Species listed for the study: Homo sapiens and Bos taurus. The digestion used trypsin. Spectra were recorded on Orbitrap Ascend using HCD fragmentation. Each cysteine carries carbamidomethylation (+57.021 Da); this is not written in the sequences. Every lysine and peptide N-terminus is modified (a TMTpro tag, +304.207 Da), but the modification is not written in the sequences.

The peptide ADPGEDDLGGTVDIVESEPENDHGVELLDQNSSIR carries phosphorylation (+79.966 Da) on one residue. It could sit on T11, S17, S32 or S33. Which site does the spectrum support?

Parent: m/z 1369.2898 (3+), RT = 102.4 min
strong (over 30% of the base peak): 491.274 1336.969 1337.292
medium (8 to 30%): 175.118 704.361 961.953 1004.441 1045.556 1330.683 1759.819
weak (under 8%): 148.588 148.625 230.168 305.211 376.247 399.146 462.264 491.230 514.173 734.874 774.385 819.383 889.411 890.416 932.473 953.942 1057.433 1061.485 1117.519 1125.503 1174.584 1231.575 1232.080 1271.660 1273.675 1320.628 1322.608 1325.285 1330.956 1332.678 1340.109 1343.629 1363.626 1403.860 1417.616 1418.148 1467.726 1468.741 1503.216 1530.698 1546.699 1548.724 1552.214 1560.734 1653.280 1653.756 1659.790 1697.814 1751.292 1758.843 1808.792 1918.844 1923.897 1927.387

For b13 at 1546.699, b14 at 1659.790 and b15 at 1758.843, S17 gives a match and placement on T11 gives none. The ions y6 at 704.361, y17(2+) at 961.953 and y12 at 1330.683 fit S17 and not S32. Looking at y6 at 704.361, y17(2+) at 961.953 and y12 at 1330.683, the match is with S17, not with S33. The residue carrying it is S17: ADPGEDDLGGTVDIVES(+79.97)EPENDHGVELLDQNSSIR.

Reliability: 99%
Fragment annotation:
175.118  y1
305.211  tag ion
376.247  b1
399.146  int. DPGE
462.264  y4
491.274  b2
514.173  int. PGEDD
704.361  y6
774.385  b5
819.383  y7
889.411  b6
890.416  b6 M+1
932.473  y8
961.953  y17(2+)
1004.441  b7
1045.556  y9
1117.519  b8
1125.503  y20-98(2+)
1174.584  y10
1231.575  b10
1273.675  y11
1330.683  y12
1363.626  precursor-17(3+)
1417.616  b25-98(2+)
1467.726  y13
1468.741  y13 M+1
1546.699  b13
1659.790  b14
1758.843  b15
1808.792  y16-17